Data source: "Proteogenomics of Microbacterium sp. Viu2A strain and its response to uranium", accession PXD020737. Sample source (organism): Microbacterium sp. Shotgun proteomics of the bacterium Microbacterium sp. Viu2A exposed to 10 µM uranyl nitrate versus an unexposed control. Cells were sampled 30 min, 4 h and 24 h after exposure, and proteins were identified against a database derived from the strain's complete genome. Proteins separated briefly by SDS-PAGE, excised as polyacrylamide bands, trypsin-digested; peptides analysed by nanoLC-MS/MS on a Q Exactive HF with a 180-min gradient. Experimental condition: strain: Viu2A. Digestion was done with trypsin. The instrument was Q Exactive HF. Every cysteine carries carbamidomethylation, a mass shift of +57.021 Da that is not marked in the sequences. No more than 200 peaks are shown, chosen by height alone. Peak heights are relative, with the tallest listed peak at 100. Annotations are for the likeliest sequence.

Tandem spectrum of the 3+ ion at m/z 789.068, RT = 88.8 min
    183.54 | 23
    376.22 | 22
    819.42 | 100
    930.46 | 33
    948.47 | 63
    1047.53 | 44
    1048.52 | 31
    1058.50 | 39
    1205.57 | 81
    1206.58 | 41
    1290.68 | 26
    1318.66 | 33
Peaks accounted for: y4+ = 376.22 | y9+ = 819.42 | y10+ +E = 948.47 | y11+ +V = 1047.53 | b9+ = 1058.50 | b10+ +F = 1205.57 | b11+ +I = 1318.66 | y10-H2O+ = 930.46 | b10+ iso1 = 1206.58
Hits: {"TNEVERSELFIVEGDSALGTAK": 0.90}
Chemical formula: C101H165N27O38; Theoretical neutral mass: 2364.1809 Da; Matched intensity: 85%; Bonds covered: 6 of 21; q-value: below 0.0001; Neutral mass: 2364.182 Da